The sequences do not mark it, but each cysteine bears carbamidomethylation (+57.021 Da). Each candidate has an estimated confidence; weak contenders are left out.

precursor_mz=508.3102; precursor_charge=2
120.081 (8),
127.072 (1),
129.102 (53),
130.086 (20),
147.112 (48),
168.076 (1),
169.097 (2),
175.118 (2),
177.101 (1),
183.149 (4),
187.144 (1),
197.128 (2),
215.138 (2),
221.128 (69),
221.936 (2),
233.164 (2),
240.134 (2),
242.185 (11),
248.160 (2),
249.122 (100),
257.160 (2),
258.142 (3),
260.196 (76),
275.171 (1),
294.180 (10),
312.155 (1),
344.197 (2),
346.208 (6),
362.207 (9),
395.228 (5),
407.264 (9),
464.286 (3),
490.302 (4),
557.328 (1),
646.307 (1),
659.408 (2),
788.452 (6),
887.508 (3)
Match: KVESLIAQK (99%)
Chemical formula: C45H82N12O14
Monoisotopic mass: 1014.6073 Da
Mass error: -1.5 ppm
Explained intensity: 30%
Bond coverage: 6 of 8
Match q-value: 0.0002
Protein match: Laminin subunit beta-1 (Lamb1, P02469)
Taxon: Mus musculus
Observed mass: 1014.606 Da
Order not fixed by the main ion series: K1-V2, S4-L5
Fragment matches: 129.102 (y(1)-H2O+), 130.086 (y(1)-NH3+), 147.112 (y(1)+), 257.160 (y(2)-H2O+), 258.142 (y(2)-NH3+), 275.171 (y(2)+), 346.208 (y(3)+), 557.328 (b(5)+), 659.408 (y(6)+), 788.452 (y(7)+)

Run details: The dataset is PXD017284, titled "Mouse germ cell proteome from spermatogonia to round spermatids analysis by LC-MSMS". Species: Mus musculus. Conditions of this sample: material: male germ cells; fraction: fraction 4. The proteins had been digested by trypsin. Run on Q Exactive HF, fragmented with HCD.